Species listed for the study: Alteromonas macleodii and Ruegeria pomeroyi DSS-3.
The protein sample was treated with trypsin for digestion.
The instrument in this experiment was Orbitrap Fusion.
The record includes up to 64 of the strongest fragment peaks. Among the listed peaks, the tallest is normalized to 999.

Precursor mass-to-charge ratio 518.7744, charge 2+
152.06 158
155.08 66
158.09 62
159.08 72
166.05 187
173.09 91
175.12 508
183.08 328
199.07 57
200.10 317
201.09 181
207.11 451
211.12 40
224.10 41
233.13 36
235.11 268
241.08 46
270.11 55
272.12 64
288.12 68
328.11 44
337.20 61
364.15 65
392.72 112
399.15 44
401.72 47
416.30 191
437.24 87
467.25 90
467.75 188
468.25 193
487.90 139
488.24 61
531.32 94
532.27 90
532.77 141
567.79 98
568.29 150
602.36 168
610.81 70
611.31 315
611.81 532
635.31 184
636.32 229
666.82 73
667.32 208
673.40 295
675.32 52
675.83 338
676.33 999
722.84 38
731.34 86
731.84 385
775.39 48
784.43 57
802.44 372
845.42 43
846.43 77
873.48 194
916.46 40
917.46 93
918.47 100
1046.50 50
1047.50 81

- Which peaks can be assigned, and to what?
  175.12 = y1 +R; 416.30 = y3 +KL; 531.32 = y4 +D; 602.36 = y5 +A; 673.40 = y6 +A; 337.20 = y6^2; 802.44 = y7 +E; 401.72 = y7^2; 873.48 = y8 +A; 437.24 = y8^2; 235.11 = b2 +YA; 364.15 = b3 +E; 158.09 = y1-NH3; 784.43 = y7-H2O; 392.72 = y7-H2O^2; 207.11 = a2; 272.12 = int. AEA

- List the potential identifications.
  1. YAEAADKLR	99%

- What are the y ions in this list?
  y1, y3, y4, y5, y6, y7 and y8.

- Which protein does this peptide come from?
  Glutamate--tRNA ligase 1 (gltX1, Q5LWB2, Ruegeria pomeroyi), residues 82 to 90.